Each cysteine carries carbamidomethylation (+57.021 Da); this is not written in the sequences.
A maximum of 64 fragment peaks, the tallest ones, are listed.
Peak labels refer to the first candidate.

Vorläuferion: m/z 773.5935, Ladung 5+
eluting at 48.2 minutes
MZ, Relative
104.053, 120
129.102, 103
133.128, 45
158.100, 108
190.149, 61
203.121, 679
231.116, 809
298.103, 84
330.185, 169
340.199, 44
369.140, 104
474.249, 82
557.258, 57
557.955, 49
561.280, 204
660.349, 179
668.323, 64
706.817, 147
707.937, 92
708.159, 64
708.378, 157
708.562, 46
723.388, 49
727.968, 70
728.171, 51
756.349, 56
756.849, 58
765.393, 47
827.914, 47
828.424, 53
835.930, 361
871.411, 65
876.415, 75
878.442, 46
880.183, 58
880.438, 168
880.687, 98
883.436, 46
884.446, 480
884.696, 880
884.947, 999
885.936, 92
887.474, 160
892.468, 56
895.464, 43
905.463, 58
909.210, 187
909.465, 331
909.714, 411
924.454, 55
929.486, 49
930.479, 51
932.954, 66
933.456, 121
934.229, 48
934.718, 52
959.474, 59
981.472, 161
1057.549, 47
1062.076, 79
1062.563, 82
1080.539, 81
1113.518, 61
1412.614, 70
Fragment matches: 474.249 y4 | 561.280 y5 | 660.349 y6 | 887.474 y8 | 835.930 y15(2+) | 892.468 y16(2+) | 1062.076 y19(2+) | 708.378 y19(3+) | 231.116 b2 | 330.185 b3 | 871.411 b16(2+) | 203.121 a2 | 340.199 internal PNK | 104.053 M immonium
Top candidate: MVVPEDQSKKDGQPSDPNKLPSVEENKNLVSPAMR
Match probability: 0.90
Modifications: none
Bonds covered: 9 of 34
From protein: Nuclear receptor coactivator 6 (NCOA6, Q14686)
Position in protein: 1451-1485
Observed mass: 3862.931 Da
Residues the ladder does not order: M1-V2, P4-D16, P17-K19, P21-K27, N28-L29, P32-R35

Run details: In terms of species, the sample is from Homo sapiens. Experimental condition: extract: whole proteome; method: triplex SILAC (light/medium/heavy), basic reversed-phase fractionation, Q Exactive; silac mix: light DMSO, medium lenalidomide 1 uM, heavy lenalidomide 10 uM; fraction: 03. The proteins were cleaved with trypsin. Peptides were fragmented with HCD.